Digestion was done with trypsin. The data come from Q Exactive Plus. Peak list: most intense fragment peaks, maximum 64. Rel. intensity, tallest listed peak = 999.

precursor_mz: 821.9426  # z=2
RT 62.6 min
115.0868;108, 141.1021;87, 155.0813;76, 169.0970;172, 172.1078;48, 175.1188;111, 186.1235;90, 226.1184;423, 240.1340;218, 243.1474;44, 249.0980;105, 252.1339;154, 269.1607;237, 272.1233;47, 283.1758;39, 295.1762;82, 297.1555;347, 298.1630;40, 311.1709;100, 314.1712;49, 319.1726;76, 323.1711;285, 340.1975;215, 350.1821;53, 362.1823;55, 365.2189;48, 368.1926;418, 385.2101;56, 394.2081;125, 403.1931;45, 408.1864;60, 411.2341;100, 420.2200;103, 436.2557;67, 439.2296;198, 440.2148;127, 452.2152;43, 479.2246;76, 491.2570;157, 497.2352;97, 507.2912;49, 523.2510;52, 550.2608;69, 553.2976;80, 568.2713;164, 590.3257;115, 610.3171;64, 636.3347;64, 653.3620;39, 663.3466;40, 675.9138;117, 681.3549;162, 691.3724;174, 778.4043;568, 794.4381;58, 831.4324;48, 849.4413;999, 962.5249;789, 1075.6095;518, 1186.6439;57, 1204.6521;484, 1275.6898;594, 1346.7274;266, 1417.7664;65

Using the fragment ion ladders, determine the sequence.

For precursor m/z 821.9426 and charge 2+: neutral mass 1641.871 Da.

In the y series, reading runs from the C-terminus and begins at water plus a proton (19.018):
y1 175.1188: +156.1010 = R
y3 319.1726: +144.0538 = a gap that may be G + S (this step gives no order)
y4 420.2200: +101.0474 = T
y5 491.2570: +71.0370 = A
y6 590.3257: +99.0687 = V
y7 691.3724: +101.0467 = T
y8 778.4043: +87.0319 = S
y9 849.4413: +71.0370 = A
y10 962.5249: +113.0836 = L/I
y11 1075.6095: +113.0846 = L/I
y12 1204.6521: +129.0426 = E
y13 1275.6898: +71.0377 = A
y14 1346.7274: +71.0376 = A
y15 1417.7664: +71.0390 = A
Between the last y ion and the whole peptide (MH+): 225.11 = a gap that may be P + Q (this step gives no order)

b series | from N-terminus | start H+ (1.007):
b 226.1184: +225.1111 = a gap that may be P + Q (this step gives no order)
b 297.1555: +71.0371 = A
b 368.1926: +71.0371 = A
b 439.2296: +71.0370 = A
b 568.2713: +129.0417 = E
b 681.3549: +113.0836 = L/I
b 794.4381: +113.0832 = L/I

So far the sequence reads <gap 225.1111>AAAELLASTVAT<gap 144.0538>R, with masses in place of the unread parts. L = Leu or Ile.

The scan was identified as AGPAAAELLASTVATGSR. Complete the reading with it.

AGP accounts for the 225.1111 gap (calc. 225.111).
GS accounts for the 144.0538 gap (calc. 144.053).
Its calculated mass is 1641.869 Da, and the precursor gives 1641.871.

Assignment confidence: 99%
Peak identities: 141.1021 int PA-CO, 155.0813 int GP, 169.0970 int PA, 175.1188 y1+, 226.1184 b3+, 240.1340 int PAA, 269.1607 a4+, 272.1233 int AAE, 297.1555 b4+, 311.1709 int PAAA, 314.1712 int AEL, 319.1726 y3+, 340.1975 a5+, 350.1821 b5-H2O+, 368.1926 b5+, 385.2101 int AAEL, 403.1931 y4-NH3+, 411.2341 a6+, 420.2200 y4+, 439.2296 b6+, 440.2148 int PAAAE, 491.2570 y5+, 550.2608 b7-H2O+, 553.2976 int PAAAEL, 568.2713 b7+, 590.3257 y6+, 653.3620 a8+, 663.3466 b8-H2O+, 681.3549 b8+, 691.3724 y7+, 778.4043 y8+, 794.4381 b9+, 831.4324 y9-H2O+, 849.4413 y9+, 962.5249 y10+, 1075.6095 y11+, 1186.6439 y12-H2O+, 1204.6521 y12+, 1275.6898 y13+, 1346.7274 y14+, 1417.7664 y15+